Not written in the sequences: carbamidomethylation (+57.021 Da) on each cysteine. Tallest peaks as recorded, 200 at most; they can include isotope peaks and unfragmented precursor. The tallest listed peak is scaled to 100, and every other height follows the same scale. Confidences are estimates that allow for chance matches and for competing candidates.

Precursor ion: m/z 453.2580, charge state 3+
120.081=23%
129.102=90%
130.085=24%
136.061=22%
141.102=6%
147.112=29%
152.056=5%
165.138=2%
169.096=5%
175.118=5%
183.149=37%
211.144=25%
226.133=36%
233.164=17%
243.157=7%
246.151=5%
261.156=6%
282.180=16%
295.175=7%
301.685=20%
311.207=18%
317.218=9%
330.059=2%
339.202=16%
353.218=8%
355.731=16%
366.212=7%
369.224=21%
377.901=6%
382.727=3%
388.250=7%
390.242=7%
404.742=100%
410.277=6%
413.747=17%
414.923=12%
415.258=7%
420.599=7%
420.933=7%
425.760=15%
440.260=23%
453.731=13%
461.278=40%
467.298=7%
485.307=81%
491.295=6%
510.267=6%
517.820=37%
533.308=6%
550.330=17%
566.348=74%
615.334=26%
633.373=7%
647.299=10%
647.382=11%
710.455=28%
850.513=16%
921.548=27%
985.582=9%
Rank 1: KPLAAS(ph)PKPAGLK 0.99
Modified residues: phosphorylation on S6; Calculated mass: 1356.7530 Da; Precursor error: -0.6 ppm; Cleavages seen: 8 of 12; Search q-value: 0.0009; Organism: Homo sapiens; Observed mass: 1356.752 Da; Order not shown by the fragments: P2-L3, A5-S6, P7-K8, G11-L12
Explained peaks: y1-H2O at 129.102, y1-NH3 at 130.085, PA-CO internal at 141.102, y1 at 147.112, PA internal at 169.096, PL-CO internal at 183.149, PL internal at 211.144, y5²⁺ at 243.157, PLA internal at 282.180, y3 at 317.218, PAGL internal at 339.202, PLAA internal at 353.218, y7²⁺ at 355.731, y4 at 388.250, y8-H3PO4²⁺ at 390.242, b4 at 410.277, prec-H3PO4³⁺ at 420.599, prec-H3PO4³⁺ isotope at 420.933, y9-H3PO4²⁺ at 425.760, y10-H3PO4²⁺ at 461.278, y5 at 485.307, y10²⁺ at 510.267, y11-H3PO4²⁺ at 517.820, b6-H3PO4 at 550.330, y12-H3PO4²⁺ at 566.348, y12²⁺ at 615.334, b7-H3PO4 at 647.382, y7 at 710.455, y9-H3PO4 at 850.513, y10-H3PO4 at 921.548

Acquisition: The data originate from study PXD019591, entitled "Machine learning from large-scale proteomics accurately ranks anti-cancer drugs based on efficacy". The sample originates from Homo sapiens. Recorded for this sample: material: cancer cell line. Peptides were generated by digestion with trypsin. Spectra were acquired on Q Exactive Plus.